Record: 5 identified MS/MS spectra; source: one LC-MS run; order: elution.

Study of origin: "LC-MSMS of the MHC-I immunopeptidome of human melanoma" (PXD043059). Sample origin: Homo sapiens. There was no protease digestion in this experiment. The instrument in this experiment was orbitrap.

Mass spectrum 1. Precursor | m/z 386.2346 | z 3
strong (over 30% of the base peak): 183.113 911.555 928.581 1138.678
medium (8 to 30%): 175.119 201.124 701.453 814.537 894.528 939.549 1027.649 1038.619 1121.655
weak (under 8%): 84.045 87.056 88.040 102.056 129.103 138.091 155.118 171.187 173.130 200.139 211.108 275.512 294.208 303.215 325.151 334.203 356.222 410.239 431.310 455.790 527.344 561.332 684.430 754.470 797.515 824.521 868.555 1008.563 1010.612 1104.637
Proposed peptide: EVNINRKKR - near certain
Backbone bonds with an ion: 8 of 8 | Protein: Septin-9 (SEPTIN9, Q9UHD8) | Position in protein: 394-402 | Organism: Homo sapiens | Residues whose order the peaks leave open: none
Fragment matches:
  175.119 y1
  303.215 y2
  431.310 y3
  294.208 y4(2+)
  701.453 y5
  814.537 y6
  928.581 y7
  1027.649 y8
  684.430 y5-NH3
  797.515 y6-NH3
  911.555 y7-NH3
  211.108 b2-H2O
  325.151 b3-H2O
  102.056 a1
  201.124 a2
  527.344 int(NRKK)
  84.045 immonium E-H2O
  87.056 immonium N

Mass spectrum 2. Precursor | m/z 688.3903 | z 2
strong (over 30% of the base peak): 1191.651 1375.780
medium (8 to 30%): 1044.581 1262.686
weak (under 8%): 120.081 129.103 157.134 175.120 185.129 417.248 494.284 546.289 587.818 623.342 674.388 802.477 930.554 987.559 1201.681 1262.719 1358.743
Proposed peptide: IAFGGQKKELER - near certain
Backbone bonds with an ion: 9 of 11 | Protein: ATP-dependent translocase ABCB1 (ABCB1, P08183) | Position in protein: 265-276 | Organism: Homo sapiens | Residues whose order the peaks leave open: G5-Q6, L10-E11
Fragment matches:
  175.120 y1
  417.248 y3
  546.289 y4
  674.388 y5
  802.477 y6
  987.559 y8
  494.284 y8(2+)
  1044.581 y9
  1191.651 y10
  1262.686 y11
  185.129 b2
  587.818 y10-NH3(2+)
  157.134 a2
  1375.780 precursor
  120.081 immonium F

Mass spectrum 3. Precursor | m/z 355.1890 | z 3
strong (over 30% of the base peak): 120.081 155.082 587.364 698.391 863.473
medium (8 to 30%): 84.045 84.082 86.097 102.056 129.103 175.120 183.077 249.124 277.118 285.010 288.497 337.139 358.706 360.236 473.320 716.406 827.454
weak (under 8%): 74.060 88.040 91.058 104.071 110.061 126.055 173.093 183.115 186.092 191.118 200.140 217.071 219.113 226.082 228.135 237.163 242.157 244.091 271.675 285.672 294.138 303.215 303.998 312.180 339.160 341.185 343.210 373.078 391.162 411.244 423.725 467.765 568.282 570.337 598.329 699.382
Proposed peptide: EAFENLGKR - near certain
Backbone bonds with an ion: 8 of 8 | Protein: Holliday junction recognition protein (HJURP, Q8NCD3) | Position in protein: 499-507 | Organism: Homo sapiens | Residues whose order the peaks leave open: none
Fragment matches:
  175.120 y1
  303.215 y2
  360.236 y3
  473.320 y4
  237.163 y4(2+)
  587.364 y5
  716.406 y6
  358.706 y6(2+)
  863.473 y7
  288.497 y7(3+)
  467.765 y8(2+)
  343.210 y3-NH3
  570.337 y5-NH3
  285.672 y5-NH3(2+)
  698.391 y6-H2O
  699.382 y6-NH3
  423.725 y7-NH3(2+)
  183.077 b2-H2O
  102.056 a1
  173.093 a2
  191.118 int(AF-CO)
  200.140 int(NL-CO)
  219.113 int(AF)
  226.082 int(EN-H2O)
  228.135 int(NL)
  244.091 int(EN)
  249.124 int(FE-CO)
  277.118 int(FE)
  391.162 int(FEN)
  84.045 immonium E-H2O
  84.082 immonium K-NH3
  86.097 immonium L/I
  120.081 immonium F

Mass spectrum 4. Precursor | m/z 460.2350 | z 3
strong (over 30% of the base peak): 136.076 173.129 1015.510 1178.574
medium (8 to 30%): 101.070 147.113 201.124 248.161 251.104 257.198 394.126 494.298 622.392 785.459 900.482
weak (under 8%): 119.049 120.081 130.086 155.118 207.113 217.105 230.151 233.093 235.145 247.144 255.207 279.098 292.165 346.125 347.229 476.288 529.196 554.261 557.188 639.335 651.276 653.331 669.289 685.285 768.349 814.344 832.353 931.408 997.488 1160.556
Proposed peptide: TVYDDYKFVTK - near certain
Backbone bonds with an ion: 9 of 10 | Protein: Nucleolar protein 10 (NOL10, Q9BSC4) | Position in protein: 368-378 | Organism: Homo sapiens | Residues whose order the peaks leave open: T1-V2
Fragment matches:
  147.113 y1
  248.161 y2
  347.229 y3
  494.298 y4
  622.392 y5
  785.459 y6
  900.482 y7
  1015.510 y8
  1178.574 y9
  201.124 b2
  130.086 y1-NH3
  230.151 y2-H2O
  476.288 y4-H2O
  1160.556 y9-H2O
  173.129 a2
  247.144 int(FV)
  251.104 int(YD-CO)
  279.098 int(YD)
  292.165 int(YK)
  394.126 int(YDD)
  554.261 int(DYKF)
  557.188 int(YDDY)
  120.081 immonium F
  136.076 immonium Y

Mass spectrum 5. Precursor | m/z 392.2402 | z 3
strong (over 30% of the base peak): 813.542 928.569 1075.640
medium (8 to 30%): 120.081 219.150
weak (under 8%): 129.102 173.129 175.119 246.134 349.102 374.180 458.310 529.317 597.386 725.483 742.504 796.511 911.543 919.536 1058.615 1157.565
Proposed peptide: VFDAKRLIGR - near certain
Backbone bonds with an ion: 6 of 9 | Residues whose order the peaks leave open: K5-R6, L7-G9
Fragment matches:
  175.119 y1
  458.310 y4
  742.504 y6
  813.542 y7
  928.569 y8
  1075.640 y9
  597.386 y5-NH3
  725.483 y6-NH3
  796.511 y7-NH3
  911.543 y8-NH3
  1058.615 y9-NH3
  529.317 y9-H2O(2+)
  219.150 a2
  120.081 immonium F